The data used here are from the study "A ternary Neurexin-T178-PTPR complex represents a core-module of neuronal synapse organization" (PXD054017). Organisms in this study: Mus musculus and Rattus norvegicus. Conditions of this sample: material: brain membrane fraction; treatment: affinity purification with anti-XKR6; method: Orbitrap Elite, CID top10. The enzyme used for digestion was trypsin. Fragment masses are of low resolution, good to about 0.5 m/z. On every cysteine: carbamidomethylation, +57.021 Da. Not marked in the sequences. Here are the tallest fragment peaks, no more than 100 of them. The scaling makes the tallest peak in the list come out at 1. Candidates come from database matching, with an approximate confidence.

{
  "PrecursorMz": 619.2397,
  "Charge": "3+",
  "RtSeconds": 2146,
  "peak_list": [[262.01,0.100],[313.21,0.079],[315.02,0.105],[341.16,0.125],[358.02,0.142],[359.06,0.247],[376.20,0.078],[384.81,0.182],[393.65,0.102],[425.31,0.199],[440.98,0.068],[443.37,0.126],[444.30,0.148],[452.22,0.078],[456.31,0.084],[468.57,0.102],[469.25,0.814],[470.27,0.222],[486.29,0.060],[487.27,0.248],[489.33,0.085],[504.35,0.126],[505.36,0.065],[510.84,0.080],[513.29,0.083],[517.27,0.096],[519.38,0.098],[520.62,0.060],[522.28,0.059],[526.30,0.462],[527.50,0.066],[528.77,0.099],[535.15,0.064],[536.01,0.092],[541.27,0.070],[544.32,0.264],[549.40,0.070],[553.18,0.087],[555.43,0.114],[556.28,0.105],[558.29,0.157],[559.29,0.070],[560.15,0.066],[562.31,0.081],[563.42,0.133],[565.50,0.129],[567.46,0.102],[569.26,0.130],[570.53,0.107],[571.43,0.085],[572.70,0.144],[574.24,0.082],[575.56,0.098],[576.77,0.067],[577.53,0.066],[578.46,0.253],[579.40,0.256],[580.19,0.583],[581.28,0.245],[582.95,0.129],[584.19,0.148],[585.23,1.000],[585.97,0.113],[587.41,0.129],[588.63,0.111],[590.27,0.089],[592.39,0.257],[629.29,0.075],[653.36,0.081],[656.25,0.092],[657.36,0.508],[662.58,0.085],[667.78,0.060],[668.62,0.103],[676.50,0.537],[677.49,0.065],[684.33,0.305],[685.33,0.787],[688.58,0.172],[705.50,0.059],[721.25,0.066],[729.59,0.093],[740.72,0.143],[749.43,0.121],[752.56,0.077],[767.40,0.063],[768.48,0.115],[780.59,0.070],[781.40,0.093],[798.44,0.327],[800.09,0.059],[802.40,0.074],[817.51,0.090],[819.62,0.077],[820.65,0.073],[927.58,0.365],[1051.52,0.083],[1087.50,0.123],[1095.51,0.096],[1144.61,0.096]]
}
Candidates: {"CN[-17.0265]TQQPGCENVCYDK": 0.40, "CNTQ[-17.0265]QPGCENVCYDK": 0.35, "CNTQQ[-17.0265]PGCENVCYDK": 0.10}
The peaks do not settle the modification site.
Observed mass: 1854.697 Da
Interpreted peaks (top candidate):
- 341.16: b3-H2O
- 359.06: b3
- 376.20: b7-H2O²⁺
- 425.31: y3
- 469.25: b4-H2O
- 470.27: b4-H2O+i
- 487.27: b4
- 544.32: y8²⁺
- 585.23: y4
- 676.50: y11-H2O²⁺
- 684.33: y5
- 685.33: y11²⁺
- 749.43: y12²⁺
- 781.40: y6-NH3
- 798.44: y6
- 800.09: y13²⁺
- 927.58: y7
- 1087.50: y8
- 1144.61: y9